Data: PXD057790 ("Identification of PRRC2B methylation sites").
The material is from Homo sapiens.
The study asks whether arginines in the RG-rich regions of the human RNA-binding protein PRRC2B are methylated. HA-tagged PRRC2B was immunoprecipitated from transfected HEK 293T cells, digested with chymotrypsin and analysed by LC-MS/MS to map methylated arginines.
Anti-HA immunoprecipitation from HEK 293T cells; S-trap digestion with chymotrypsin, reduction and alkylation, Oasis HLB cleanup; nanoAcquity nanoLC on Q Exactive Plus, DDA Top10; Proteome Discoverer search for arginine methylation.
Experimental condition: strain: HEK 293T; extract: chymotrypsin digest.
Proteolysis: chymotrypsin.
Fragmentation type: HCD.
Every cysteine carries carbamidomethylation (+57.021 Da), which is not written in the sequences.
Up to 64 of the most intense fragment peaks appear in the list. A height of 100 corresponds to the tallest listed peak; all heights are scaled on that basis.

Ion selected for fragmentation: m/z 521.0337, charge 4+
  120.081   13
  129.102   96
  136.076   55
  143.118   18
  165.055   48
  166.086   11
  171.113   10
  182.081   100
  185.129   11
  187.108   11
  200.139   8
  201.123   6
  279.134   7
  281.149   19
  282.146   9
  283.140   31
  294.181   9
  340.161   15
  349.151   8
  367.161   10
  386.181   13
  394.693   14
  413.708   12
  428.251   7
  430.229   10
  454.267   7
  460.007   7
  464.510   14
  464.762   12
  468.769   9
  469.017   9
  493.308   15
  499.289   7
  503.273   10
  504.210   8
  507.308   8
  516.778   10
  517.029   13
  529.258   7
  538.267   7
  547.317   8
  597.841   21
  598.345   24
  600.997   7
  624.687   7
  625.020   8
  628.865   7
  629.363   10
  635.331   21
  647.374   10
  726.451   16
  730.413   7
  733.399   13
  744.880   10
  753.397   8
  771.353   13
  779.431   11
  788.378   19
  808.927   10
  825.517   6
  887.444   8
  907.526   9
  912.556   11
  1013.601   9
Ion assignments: y1 +Y = 182.081, y2 +V = 281.149, y7 = 779.431, y8 +K = 907.526, y8^2+ = 454.267, y10^2+ +SV = 547.317, y11^2+ +T = 597.841, y12^2+ +V = 647.374, y14^2+ +GD = 733.399, b2^2+ +KK = 129.102, b7 = 788.378, b7^2+ = 394.693, b8 +V = 887.444, b10^2+ +TS = 538.267, b14^2+ = 744.880, b15^2+ +K = 808.927, b17^3+ +IA = 600.997, b7-NH3 = 771.353, b7-NH3^2+ = 386.181, b10-H2O^2+ = 529.258, prec-NH3^4+ = 516.778, internal AV-CO = 143.118, internal AV = 171.113, internal IA = 185.129, internal SV = 187.108, internal AK = 200.139, internal VT = 201.123, internal DAKI = 428.251, internal SVKD = 430.229, immonium Y = 136.076, prec-NH3^4+ 13C = 517.029, y11^2+ 13C = 598.345
Sequence: KKETEGDVTSVKDAKIAVY [almost certain, 99%]
Formula: C91H153N23O32; Intensity explained: 61%; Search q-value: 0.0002; Taxon: Homo sapiens; Neutral mass: 2080.106 Da; Order not fixed by the main ion series: E3-E5, G6-D7, D13-A14, I16-A17